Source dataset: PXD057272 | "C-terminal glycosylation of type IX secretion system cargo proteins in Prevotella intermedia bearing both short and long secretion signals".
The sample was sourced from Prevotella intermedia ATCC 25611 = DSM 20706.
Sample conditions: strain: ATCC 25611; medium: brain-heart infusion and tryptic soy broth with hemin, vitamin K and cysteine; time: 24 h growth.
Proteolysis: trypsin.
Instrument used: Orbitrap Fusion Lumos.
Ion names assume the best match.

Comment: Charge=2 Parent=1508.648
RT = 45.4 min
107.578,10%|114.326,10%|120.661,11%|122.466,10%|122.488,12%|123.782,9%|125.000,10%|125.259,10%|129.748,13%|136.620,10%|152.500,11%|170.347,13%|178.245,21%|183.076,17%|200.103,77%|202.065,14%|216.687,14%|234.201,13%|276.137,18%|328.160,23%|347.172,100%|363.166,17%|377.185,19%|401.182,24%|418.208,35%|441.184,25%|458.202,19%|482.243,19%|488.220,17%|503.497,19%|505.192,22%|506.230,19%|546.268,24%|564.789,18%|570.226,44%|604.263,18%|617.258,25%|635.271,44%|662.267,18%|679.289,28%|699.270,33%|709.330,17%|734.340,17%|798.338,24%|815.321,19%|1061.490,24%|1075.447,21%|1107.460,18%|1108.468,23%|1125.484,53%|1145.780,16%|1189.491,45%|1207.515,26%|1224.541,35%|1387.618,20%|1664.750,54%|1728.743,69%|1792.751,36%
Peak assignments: 441.184 [y(3) +M(ox)M(ox)K], 570.226 [y(4) +E], 699.270 [y(5) +E], 798.338 [y(6) +V], 1075.447 [y(8) +NY], 1189.491 [y(9) +N], 1792.751 [y(14)], 200.103 [b(2) +AQ], 347.172 [b(3) +F], 418.208 [b(4) +A], 546.268 [b(5) +Q], 709.330 [b(6) +Y], 1125.484 [b(10)], 1224.541 [b(11) +V], 1728.743 [b(15)], 276.137 [y(2)-H2O], 377.185 [y(3)-CH4SO], 506.230 [y(4)-CH4SO], 635.271 [y(5)-CH4SO], 734.340 [y(6)-CH4SO], 1387.618 [y(11)-CH4SO], 183.076 [b(2)-NH3], 401.182 [b(4)-NH3], 1107.460 [b(10)-H2O], 1108.468 [b(10)-NH3], 1207.515 [b(11)-NH3], 328.160 [internal-NNV], 363.166 [internal-AQY], 505.192 [internal-PDEY], 604.263 [internal-PDEYV]
Suggested sequence: AQFAQYGMNNVPDEYVNNYVEEM(ox)M(ox)K 99%
Mods: oxidation on M23 and oxidation on M24; Chemical formula: C130H190N32O45S3; Explained intensity: 67%; Bond coverage: 14 of 24; Precursor neutral mass: 3015.281 Da; Residues whose order the peaks leave open: A1-Q2, G7-N10, P12-Y15, N18-Y19, M23-K25